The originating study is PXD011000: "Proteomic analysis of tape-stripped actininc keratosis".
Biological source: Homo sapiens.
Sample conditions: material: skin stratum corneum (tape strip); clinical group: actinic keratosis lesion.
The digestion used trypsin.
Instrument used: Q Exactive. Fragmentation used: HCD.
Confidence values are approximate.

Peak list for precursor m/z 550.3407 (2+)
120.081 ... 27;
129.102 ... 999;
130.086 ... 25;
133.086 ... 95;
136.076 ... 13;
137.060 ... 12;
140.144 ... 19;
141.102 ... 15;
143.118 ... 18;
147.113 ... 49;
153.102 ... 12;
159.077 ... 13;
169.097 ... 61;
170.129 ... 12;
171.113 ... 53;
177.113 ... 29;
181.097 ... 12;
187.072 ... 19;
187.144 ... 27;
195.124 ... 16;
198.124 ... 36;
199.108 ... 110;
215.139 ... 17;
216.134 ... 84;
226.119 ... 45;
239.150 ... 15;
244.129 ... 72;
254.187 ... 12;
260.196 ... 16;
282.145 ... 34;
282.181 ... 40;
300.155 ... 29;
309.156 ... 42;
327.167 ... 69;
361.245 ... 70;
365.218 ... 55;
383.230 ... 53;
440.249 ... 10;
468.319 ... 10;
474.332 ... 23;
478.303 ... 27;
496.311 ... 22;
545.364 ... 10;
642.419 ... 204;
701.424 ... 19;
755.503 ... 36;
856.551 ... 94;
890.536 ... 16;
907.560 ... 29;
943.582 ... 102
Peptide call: [+57.0215]-VSTLPAITLK
Estimated probability: 0.90
PTMs: carbamidomethylation on the N-terminus
Monoisotopic mass: 1098.6649 Da
Mass error: +1.8 ppm
Cleavages seen: 9 of 9
Source protein: Cathepsin D (CTSD, P07339)
Neutral mass: 1098.667 Da
Stretches of unproven order: none
Peak identities:
120.081 ... 27 <unknown>;
129.102 ... 999 <a1>;
130.086 ... 25 <y1-NH3>;
133.086 ... 95 <unknown>;
136.076 ... 13 <unknown>;
137.060 ... 12 <unknown>;
140.144 ... 19 <unknown>;
141.102 ... 15 <int PA-CO>;
143.118 ... 18 <unknown>;
147.113 ... 49 <y1>;
153.102 ... 12 <unknown>;
159.077 ... 13 <unknown>;
169.097 ... 61 <int PA>;
170.129 ... 12 <unknown>;
171.113 ... 53 <unknown>;
177.113 ... 29 <unknown>;
181.097 ... 12 <unknown>;
187.072 ... 19 <unknown>;
187.144 ... 27 <int TL-CO>;
195.124 ... 16 <unknown>;
198.124 ... 36 <unknown>;
199.108 ... 110 <unknown>;
215.139 ... 17 <int TL>;
216.134 ... 84 <a2>;
226.119 ... 45 <b2-H2O>;
239.150 ... 15 <unknown>;
244.129 ... 72 <b2>;
254.187 ... 12 <unknown>;
260.196 ... 16 <y2>;
282.145 ... 34 <unknown>;
282.181 ... 40 <int LPA>;
300.155 ... 29 <unknown>;
309.156 ... 42 <unknown>;
327.167 ... 69 <b3-H2O>;
361.245 ... 70 <y3>;
365.218 ... 55 <unknown>;
383.230 ... 53 <int TLPA>;
440.249 ... 10 <b4-H2O>;
468.319 ... 10 <unknown>;
474.332 ... 23 <y4>;
478.303 ... 27 <unknown>;
496.311 ... 22 <int PAITL>;
545.364 ... 10 <y5>;
642.419 ... 204 <y6>;
701.424 ... 19 <unknown>;
755.503 ... 36 <y7>;
856.551 ... 94 <y8>;
890.536 ... 16 <unknown>;
907.560 ... 29 <unknown>;
943.582 ... 102 <y9>